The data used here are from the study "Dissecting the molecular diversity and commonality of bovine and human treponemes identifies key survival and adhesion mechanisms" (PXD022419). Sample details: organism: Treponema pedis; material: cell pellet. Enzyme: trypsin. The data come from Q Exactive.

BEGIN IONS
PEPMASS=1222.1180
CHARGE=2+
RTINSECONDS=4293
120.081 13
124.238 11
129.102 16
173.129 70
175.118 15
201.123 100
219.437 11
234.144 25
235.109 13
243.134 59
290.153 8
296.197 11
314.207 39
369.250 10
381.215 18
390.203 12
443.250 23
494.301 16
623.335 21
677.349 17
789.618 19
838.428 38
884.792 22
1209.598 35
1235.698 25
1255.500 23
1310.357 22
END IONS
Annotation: 234.14 [y(2) +SK] | 381.22 [y(3) +F] | 494.30 [y(4) +I] | 623.34 [y(5) +E] | 838.43 [y(7) +TN] | 1209.60 [y(11)] | 201.12 [b(2) +TV] | 314.21 [b(3) +L] | 443.25 [b(4) +E] | 677.35 [b(6) +FS] | 129.10 [y(1)-H2O] | 296.20 [b(3)-H2O] | 173.13 [a(2)] | 235.11 [FS internal] | 243.13 [LE internal] | 390.20 [LEF internal] | 120.08 [Imm-F]
Rank 1: TVLEFSTIDLDGNTVTNEIFSK
Conf.: 0.90
Formula: C108H171N25O39
Monoisotopic mass: 2442.2166 Da
Bond coverage: 10 of 21
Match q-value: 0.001
Source protein: Thioredoxin (TPE_1980, S6A8U8)
Position in protein: 62-83
Observed mass: 2442.221 Da
Cleavage: one end was not made by the enzyme
Order not shown by the fragments: T1-V2, F5-S6, T7-D11, G12-V15, T16-N17, S21-K22